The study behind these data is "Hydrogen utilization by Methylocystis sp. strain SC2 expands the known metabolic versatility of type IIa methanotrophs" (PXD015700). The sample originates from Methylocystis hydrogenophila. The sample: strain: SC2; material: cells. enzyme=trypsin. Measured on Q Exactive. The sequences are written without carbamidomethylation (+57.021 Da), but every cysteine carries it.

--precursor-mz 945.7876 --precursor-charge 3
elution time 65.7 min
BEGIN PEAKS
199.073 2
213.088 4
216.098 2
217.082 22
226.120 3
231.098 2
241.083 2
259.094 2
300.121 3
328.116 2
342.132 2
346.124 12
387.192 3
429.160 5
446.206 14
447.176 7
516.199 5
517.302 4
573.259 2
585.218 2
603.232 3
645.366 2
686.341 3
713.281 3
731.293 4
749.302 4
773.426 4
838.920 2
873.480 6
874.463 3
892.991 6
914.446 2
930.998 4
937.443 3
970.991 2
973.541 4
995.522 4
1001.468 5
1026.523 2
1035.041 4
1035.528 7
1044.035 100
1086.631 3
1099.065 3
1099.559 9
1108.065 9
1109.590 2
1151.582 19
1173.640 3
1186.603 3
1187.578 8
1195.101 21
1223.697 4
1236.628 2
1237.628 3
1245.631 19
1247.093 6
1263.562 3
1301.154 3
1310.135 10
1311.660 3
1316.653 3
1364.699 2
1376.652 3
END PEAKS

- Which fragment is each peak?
  517.302 y4 | 645.366 y5 | 973.541 y8 | 1086.631 y9 | 773.426 y13++ | 873.480 y15++ | 930.998 y16++ | 995.522 y17++ | 1044.035 y18++ | 1108.065 y19++ | 1151.582 y20++ | 1195.101 y21++ | 1245.631 y22++ | 1310.135 y23++ | 217.082 b2 | 346.124 b3 | 447.176 b4 | 749.302 b7 | 1035.041 y18-H2O++ | 1035.528 y18-NH3++ | 1099.065 y19-H2O++ | 1099.559 y19-NH3++ | 1186.603 y21-NH3++ | 1236.628 y22-H2O++ | 1301.154 y23-H2O++ | 199.073 b2-H2O | 328.116 b3-H2O | 429.160 b4-H2O | 516.199 b5-H2O | 603.232 b6-H2O | 731.293 b7-H2O | 213.088 internal ET-H2O | 216.098 internal SQ | 226.120 internal QP | 231.098 internal ET | 241.083 internal EE-H2O | 259.094 internal EE | 342.132 internal PED

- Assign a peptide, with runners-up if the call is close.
  SEETSSQPEDTVSRSELTNLQEQLK
Confidence in the match: 99%
Not ruled out: none

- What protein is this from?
  Uncharacterized protein (F7D13_13445, A0ABX6EJM7, Methylocystis rosea), residues 2 to 26 (not unique: other genes encoding it, 1).

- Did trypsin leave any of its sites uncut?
  1, namely after R14.

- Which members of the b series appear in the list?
  b2, b3, b4 and b7.